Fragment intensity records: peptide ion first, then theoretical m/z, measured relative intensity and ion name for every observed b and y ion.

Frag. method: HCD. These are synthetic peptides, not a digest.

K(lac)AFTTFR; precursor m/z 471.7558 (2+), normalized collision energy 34
175.119 = 100 y1; 272.160 = 15 b2; 322.187 = 5 y2; 423.235 = 6 y3; 524.283 = 14 y4; 671.351 = 60 y5; 742.388 = 40 y6

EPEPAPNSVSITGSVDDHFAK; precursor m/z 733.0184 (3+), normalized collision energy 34
147.113 = 73 y1; 218.150 = 19 y2; 227.103 = 100 b2; 365.218 = 13 y3; 502.277 = 36 y4; 538.754 = 28 y10++; 617.304 = 19 y5; 732.331 = 30 y6; 831.400 = 20 y7; 837.410 = 42 y16++;
918.432 = 15 y8; 975.453 = 100 y9; 990.453 = 26 b19++; 1076.501 = 98 y10; 1276.617 = 68 y12

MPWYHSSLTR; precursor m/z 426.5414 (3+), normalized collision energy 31
175.119 = 43 y1; 229.101 = 12 b2; 238.645 = 1 y4++; 276.167 = 20 y2; 350.690 = 48 y6++; 358.155 = 4 b5++; 389.251 = 17 y3; 415.180 = 3 b3; 432.222 = 38 y7++; 476.283 = 46 y4;
525.262 = 68 y8++; 563.315 = 79 y5; 573.788 = 100 y9++; 700.374 = 80 y6; 863.437 = 98 y7; 1049.516 = 19 y8